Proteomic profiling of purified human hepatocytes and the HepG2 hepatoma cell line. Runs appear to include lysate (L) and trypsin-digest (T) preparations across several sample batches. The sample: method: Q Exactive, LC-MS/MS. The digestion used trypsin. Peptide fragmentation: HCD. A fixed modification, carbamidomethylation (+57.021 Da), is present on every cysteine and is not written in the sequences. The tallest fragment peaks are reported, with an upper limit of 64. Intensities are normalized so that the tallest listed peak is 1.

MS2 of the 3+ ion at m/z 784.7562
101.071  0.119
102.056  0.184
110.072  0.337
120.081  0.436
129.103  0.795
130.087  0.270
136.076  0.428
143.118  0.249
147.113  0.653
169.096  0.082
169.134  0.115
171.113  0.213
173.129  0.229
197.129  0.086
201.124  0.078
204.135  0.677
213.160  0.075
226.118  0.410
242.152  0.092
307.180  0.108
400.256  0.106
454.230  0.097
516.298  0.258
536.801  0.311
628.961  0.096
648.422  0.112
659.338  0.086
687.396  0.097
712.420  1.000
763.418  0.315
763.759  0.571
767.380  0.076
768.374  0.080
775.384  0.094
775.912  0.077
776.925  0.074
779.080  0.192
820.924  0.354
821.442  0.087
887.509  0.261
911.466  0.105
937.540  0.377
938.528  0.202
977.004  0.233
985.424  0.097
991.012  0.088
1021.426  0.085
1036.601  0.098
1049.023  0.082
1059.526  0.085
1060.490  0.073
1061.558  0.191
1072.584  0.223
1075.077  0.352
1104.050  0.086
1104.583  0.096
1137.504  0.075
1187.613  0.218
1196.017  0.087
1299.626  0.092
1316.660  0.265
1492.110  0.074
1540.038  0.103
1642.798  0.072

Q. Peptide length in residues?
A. Residues: 22.

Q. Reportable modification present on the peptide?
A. Yes, record oxidation on M3.

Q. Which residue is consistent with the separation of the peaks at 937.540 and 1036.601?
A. They sit 99.061 apart, and that matches valine (V) (residue mass 99.068).

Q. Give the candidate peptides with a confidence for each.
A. RVM(+15.99)IPVPAGVEDGQTVRMPVGK (confident)

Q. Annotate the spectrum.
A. [(101.07, "imm Q"), (102.06, "imm E"), (129.10, "y1-H2O"), (130.09, "y1-NH3"), (147.11, "y1"), (169.10, "int(PA)"), (169.13, "int(PV-CO)"), (173.13, "int(TV-CO)"), (197.13, "int(PV)"), (201.12, "int(TV)"), (204.14, "y2"), (226.12, "int(PAG)"), (307.18, "b5^2"), (400.26, "y4"), (454.23, "int(PAGVE)"), (516.30, "b4"), (536.80, "y10^2"), (648.42, "b6-CH4SO"), (687.40, "y6"), (712.42, "b6"), (763.42, "prec-CH4SO^3"), (763.76, "prec-CH4SO^3+i"), (775.38, "b15-NH3^2"), (779.08, "prec-NH3^3"), (820.92, "y16^2"), (887.51, "y8"), (937.54, "b9"), (977.00, "b18^2"), (1036.60, "b10"), (1072.58, "y10"), (1075.08, "b20^2"), (1187.61, "y11"), (1299.63, "y12-NH3"), (1316.66, "y12")]

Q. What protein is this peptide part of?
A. DnaJ homolog subfamily A member 3, mitochondrial (DNAJA3, Q96EY1), residues 303 to 324.